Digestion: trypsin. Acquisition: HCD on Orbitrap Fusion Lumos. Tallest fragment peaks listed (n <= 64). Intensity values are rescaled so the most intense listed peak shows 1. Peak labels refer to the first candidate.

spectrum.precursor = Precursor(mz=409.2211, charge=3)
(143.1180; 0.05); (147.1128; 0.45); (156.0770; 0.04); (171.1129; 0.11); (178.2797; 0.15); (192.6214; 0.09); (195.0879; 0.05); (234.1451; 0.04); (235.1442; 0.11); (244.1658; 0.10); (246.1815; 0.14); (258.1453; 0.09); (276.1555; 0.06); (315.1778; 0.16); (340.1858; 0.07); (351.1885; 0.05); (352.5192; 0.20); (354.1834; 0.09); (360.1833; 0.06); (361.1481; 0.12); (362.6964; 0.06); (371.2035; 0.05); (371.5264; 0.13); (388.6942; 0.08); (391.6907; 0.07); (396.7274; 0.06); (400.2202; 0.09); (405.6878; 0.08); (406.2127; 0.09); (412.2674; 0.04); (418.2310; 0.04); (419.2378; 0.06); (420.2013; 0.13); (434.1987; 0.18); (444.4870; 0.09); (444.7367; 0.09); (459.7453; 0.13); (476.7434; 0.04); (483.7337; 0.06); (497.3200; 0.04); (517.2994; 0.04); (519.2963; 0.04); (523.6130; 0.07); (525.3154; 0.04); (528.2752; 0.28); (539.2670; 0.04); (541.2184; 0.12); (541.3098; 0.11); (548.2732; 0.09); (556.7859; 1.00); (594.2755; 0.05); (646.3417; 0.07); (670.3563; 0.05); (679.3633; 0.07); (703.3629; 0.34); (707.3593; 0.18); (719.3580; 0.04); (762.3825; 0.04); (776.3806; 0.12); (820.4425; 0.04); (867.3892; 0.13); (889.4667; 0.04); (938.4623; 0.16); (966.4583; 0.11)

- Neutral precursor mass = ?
  Subtract 1.00728 from the m/z and multiply the result by 3: 1224.641 Da.

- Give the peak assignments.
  {"y(1)": 147.11, "y(2)": 246.18, "y(3)": 406.21, "y(4)": 519.30, "y(6)": 762.38, "y(7)^2+": 459.75, "y(8)^2+": 528.28, "y(8)^3+": 352.52, "y(9)^2+": 556.79, "y(9)^3+": 371.53, "b(2)": 171.11, "b(6)": 707.36, "b(6)^2+": 354.18, "b(7)": 820.44, "y(9)-17^2+": 548.27, "a(2)": 143.12, "a(6)": 679.36, "int(GHR)": 351.19}

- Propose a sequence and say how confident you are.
  LGHRENLC(+57.02)VK 0.99